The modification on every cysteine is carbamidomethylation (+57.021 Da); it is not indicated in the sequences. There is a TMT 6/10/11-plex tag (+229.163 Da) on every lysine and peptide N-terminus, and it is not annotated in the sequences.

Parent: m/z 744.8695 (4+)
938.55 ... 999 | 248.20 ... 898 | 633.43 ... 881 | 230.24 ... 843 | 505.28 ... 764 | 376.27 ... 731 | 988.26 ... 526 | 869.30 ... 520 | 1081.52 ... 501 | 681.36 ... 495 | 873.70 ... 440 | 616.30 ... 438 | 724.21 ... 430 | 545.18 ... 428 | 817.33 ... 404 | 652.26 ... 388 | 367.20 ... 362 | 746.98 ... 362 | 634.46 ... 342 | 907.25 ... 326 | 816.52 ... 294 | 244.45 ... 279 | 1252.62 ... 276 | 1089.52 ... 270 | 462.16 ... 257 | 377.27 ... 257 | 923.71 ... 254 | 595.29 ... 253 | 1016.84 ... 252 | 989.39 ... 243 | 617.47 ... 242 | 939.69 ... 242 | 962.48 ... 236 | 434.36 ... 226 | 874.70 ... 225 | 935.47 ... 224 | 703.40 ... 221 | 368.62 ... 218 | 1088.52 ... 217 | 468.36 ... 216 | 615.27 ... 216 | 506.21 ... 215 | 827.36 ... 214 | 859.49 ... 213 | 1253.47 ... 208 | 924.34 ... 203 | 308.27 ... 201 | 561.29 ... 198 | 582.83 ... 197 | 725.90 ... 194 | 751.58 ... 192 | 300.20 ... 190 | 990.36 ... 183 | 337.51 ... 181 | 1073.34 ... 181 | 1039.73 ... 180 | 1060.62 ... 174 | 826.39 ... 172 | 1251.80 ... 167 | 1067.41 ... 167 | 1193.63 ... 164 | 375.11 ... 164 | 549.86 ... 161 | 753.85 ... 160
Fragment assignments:
m/z 376.27: y1
m/z 505.28: y2
m/z 633.43: y3
m/z 817.33: y5
m/z 367.20: b1
m/z 595.29: b3
m/z 826.39: b5
m/z 1088.52: b7
m/z 816.52: b11^2
m/z 873.70: b12^2
m/z 582.83: b12^3
m/z 616.30: y9^2 or y3-NH3
m/z 377.27: y1 M+1
m/z 506.21: y2 M+1
m/z 634.46: y3 M+1
Interpretation: HIDCAYVYHNENEVGEAIQEK
Certainty: secure
Calculated monoisotopic mass: 2975.4489 Da
Explained intensity: 29%
Backbone bonds with an ion: 10 of 20
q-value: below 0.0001
Protein match: Aldo-keto reductase family 1 member B7 (Akr1b7, P21300)
Protein's organism: Mus musculus

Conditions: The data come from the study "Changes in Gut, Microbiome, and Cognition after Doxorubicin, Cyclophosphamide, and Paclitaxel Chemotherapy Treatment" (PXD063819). The sample was prepared from Mus musculus. Mice were treated with chemotherapy (doxorubicin, cyclophosphamide and paclitaxel) to relate intestinal inflammation, gut microbiome changes and cognitive changes. Proteins were quantified in one TMT multiplex combining treated and control samples, split into basic-pH super-fractions. Digestion protease: trypsin. Data were collected on Orbitrap Eclipse. Fragment masses are of low resolution, good to about 0.5 m/z.